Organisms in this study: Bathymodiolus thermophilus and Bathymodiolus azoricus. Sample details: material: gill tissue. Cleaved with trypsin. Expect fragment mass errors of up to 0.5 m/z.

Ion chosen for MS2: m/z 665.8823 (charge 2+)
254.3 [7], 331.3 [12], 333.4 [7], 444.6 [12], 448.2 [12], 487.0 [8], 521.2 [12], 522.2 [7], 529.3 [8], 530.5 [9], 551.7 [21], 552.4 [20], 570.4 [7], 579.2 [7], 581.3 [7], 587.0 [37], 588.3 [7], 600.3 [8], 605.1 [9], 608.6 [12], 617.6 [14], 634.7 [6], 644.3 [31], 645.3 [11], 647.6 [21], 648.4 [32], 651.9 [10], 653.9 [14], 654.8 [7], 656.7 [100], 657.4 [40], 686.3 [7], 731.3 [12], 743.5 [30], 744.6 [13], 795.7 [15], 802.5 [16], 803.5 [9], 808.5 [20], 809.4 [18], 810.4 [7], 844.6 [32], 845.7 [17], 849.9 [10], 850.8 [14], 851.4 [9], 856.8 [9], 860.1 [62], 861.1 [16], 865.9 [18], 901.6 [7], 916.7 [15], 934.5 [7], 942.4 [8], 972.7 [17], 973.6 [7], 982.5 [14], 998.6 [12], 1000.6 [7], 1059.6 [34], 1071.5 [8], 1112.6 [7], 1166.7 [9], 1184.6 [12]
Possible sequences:
* ASISQTGELIALK, probability 0.99
Explained intensity: 40%
Bonds covered: 10 of 12
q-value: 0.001
Residues the ladder does not order: A1-S2, E8-L9
Assigned peaks: 656.7 p-H2O++ | 587.0 y11++ | 1059.6 y10 | 844.6 y8 | 743.5 y7 | 972.7 y9 | 845.7 y8 isotope | 982.5 b10-H2O | 744.6 y7 isotope | 444.6 y4 | 331.3 y3 | 1184.6 b12 | 530.5 y10++ | 1166.7 b12-H2O | 1071.5 b11 | 487.0 y9++ or b5 | 973.6 y9 isotope | 254.3 b3-H2O | 588.3 b6 | 1000.6 b10 | 570.4 b6-H2O | 686.3 y6